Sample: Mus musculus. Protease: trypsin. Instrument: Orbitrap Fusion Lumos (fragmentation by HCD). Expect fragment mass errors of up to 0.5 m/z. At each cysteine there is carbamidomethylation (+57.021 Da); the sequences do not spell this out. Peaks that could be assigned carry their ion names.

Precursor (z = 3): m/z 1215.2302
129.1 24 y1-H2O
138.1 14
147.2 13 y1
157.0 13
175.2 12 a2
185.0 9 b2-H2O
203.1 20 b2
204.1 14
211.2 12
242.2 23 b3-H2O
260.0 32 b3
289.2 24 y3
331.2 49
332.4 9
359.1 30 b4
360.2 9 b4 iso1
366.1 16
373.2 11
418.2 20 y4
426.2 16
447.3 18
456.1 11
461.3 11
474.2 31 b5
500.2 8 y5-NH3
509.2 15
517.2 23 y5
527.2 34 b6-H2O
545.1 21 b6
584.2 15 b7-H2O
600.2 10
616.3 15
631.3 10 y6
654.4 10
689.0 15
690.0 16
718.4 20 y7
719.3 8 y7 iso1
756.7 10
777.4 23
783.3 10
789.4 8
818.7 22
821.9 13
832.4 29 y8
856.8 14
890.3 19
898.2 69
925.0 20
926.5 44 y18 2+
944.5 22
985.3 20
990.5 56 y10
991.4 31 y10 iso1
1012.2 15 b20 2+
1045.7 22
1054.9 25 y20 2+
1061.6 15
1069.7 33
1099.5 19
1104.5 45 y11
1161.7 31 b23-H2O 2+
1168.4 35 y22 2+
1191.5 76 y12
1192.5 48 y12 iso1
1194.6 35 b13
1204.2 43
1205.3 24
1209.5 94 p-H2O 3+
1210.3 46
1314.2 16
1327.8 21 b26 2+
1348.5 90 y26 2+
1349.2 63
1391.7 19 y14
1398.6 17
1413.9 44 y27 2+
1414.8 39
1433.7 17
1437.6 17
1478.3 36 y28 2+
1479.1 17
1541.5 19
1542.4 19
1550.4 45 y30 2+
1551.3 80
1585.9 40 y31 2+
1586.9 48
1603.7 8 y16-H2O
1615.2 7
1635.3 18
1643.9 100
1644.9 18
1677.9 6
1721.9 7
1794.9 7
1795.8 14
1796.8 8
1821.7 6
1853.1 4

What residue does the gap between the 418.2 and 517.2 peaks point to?
A residue mass of 99.1, that of valine (V), matches the observed gap of 99.0.

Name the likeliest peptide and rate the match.
TTGVDAGSEMGSTDILEKETTESLSNGTNSNVEAAK
Certainty: 0.99

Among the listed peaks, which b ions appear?
b2, b3, b4, b5, b6, b13, b20 and b26.

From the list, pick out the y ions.
y1, y3, y4, y5, y6, y7, y8, y10, y11, y12, y14, y18, y20, y22, y26, y27, y28, y30 and y31.